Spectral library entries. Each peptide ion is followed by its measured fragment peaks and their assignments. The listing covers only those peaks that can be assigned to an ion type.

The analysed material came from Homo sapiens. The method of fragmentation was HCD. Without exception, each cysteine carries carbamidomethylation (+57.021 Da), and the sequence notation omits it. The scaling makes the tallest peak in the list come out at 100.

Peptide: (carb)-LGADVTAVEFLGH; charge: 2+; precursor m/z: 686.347
201.12 / 7 [internal-VT]
213.10 / 47 [y2]
214.12 / 85 [b2]
244.09 / 24 [internal-GAD]
257.16 / 7 [a3]
285.15 / 25 [b3]
326.18 / 29 [y3]
343.16 / 11 [internal-GADV]
387.18 / 8 [internal-ADVT]
400.18 / 72 [b4]
447.22 / 8 [internal-AVEF]
473.25 / 35 [y4]
499.25 / 14 [b5]
582.28 / 13 [b6-H2O]
584.28 / 13 [y5-H2O]
602.29 / 33 [y5]
653.32 / 12 [b7-H2O]
701.36 / 41 [y6]
772.40 / 41 [y7]
873.44 / 100 [y8]
972.51 / 27 [y9]
1087.54 / 36 [y10]
1215.60 / 32 [y12]
How sure: secure

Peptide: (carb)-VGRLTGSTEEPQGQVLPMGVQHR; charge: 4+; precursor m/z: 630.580
175.12 / 7 [y1]
186.09 / 6 [internal-QG]
226.12 / 17 [internal-PQ]
259.10 / 5 [internal-EE]
283.14 / 5 [internal-PQG]
285.16 / 8 [internal-GQV]
312.18 / 8 [y2]
399.22 / 5 [b8-H2O++]
411.20 / 16 [internal-PQGQ]
412.72 / 29 [y7++]
440.24 / 6 [y3]
469.25 / 5 [y8++]
472.75 / 6 [b9++]
482.93 / 20 [y13+++]
510.27 / 23 [internal-PQGQV]
570.35 / 6 [b5]
596.33 / 21 [y5]
611.34 / 7 [y11++]
623.36 / 17 [internal-PQGQVL]
627.37 / 9 [b6]
714.40 / 13 [b7]
723.89 / 45 [y13++]
727.38 / 9 [y6]
779.41 / 5 [y14-H2O++]
797.44 / 9 [b8-H2O]
815.45 / 12 [b8]
824.43 / 100 [y7]
937.52 / 15 [y8]
944.49 / 23 [b9]
1036.59 / 7 [y9]
1045.54 / 12 [a10]
1073.54 / 37 [b10]
1221.66 / 8 [y11]
How sure: secure

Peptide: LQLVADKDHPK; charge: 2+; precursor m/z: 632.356
110.07 / 2 [imm(H)]
129.10 / 9 [y1-H2O]
147.11 / 3 [y1]
185.16 / 6 [internal-LV-CO]
213.16 / 4 [internal-LV]
214.16 / 5 [a2]
225.12 / 19 [b2-NH3]
226.15 / 5 [y2-H2O]
235.12 / 3 [internal-HP]
242.15 / 100 [b2]
244.17 / 47 [y2]
253.09 / 3 [internal-DH]
355.23 / 44 [b3]
381.23 / 17 [y3]
430.19 / 3 [internal-ADKD]
455.24 / 4 [y8++]
496.25 / 4 [y4]
511.78 / 19 [y9++]
566.81 / 11 [y10-H2O++]
575.82 / 10 [y10++]
623.35 / 12 [parent-H2O++]
624.35 / 26 [y5]
739.37 / 17 [y6]
792.41 / 4 [y7-H2O]
810.41 / 61 [y7]
891.46 / 4 [y8-H2O]
892.47 / 4 [y8-NH3]
909.48 / 54 [y8]
992.55 / 4 [a9]
1004.56 / 5 [y9-H2O]
1020.55 / 21 [b9]
1022.56 / 82 [y9]
How sure: secure